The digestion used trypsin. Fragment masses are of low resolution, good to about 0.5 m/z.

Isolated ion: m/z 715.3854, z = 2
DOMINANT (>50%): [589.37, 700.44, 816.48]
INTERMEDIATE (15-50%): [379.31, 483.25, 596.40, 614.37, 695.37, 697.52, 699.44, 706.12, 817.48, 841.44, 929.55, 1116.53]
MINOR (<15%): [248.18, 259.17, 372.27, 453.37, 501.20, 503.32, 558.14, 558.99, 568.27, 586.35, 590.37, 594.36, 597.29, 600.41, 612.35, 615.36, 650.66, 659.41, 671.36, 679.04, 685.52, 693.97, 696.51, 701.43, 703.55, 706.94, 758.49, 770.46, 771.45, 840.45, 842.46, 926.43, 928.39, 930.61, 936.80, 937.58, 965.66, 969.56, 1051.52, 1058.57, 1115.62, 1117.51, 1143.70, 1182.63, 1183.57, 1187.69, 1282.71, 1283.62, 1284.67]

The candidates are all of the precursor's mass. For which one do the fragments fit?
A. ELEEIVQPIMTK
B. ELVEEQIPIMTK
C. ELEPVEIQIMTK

ELEEIVQPIMTK, choice A.

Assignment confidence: almost certain, 99%
Matched peaks:
248.18 → y2
372.27 → b3
379.31 → y3
483.25 → b4-H2O
501.20 → b4
586.35 → a5
589.37 → y5
590.37 → y5 iso1
594.36 → y10^2
596.40 → b5-H2O
614.37 → b5
615.36 → b5 iso1
695.37 → b6-H2O
696.51 → b6-H2O iso1
699.44 → y6-H2O
700.44 → y6-NH3
701.43 → y6-NH3 iso1
706.12 → prec-H2O^2
816.48 → y7
817.48 → y7 iso1
841.44 → b7
842.46 → b7 iso1
929.55 → y8
930.61 → y8 iso1
1051.52 → b9
1058.57 → y9
1182.63 → b10
1183.57 → b10 iso1
1187.69 → y10
1282.71 → y11-H2O